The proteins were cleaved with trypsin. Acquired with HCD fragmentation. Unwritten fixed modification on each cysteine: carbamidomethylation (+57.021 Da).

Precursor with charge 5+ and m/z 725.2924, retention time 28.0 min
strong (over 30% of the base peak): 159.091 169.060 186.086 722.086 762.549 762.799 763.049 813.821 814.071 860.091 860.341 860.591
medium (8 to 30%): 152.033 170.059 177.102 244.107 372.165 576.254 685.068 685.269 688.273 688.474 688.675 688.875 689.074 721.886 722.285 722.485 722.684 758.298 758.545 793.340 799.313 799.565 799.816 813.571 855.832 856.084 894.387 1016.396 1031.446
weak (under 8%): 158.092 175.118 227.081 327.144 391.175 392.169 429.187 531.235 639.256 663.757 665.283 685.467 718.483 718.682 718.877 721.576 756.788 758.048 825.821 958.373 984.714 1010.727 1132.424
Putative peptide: GQWGFPSCRPCVCN(+0.98)GHADECNTHTGACLGCR
Reliability: more likely than not, 80%
Other candidates: none of these [less likely, 20%]
Neutral mass: 3621.426 Da
Peak identities: y1 (175.118) | y3 (392.169) | y5 (665.283) | y7 (793.340) | y8 (894.387) | y9 (1031.446) | y14²⁺ (825.821) | y17²⁺ (958.373) | y17³⁺ (639.256) | y26³⁺ (1016.396) | y29⁵⁺ (688.273) | b2 (186.086) | b3 (372.165) | b4 (429.187) | b5 (576.254) | b2-NH3 (169.060) | a2 (158.092) | precursor-NH3⁵⁺ (721.886) | int WGF (391.175) | W immonium (159.091) | y29⁵⁺ M+1 (688.474) | y29⁵⁺ M+2 (688.675) | y29⁵⁺ M+3 (688.875) | precursor-NH3⁵⁺ M+1 (722.086) | precursor-NH3⁵⁺ M+2 (722.285) | precursor-NH3⁵⁺ M+3 (722.485)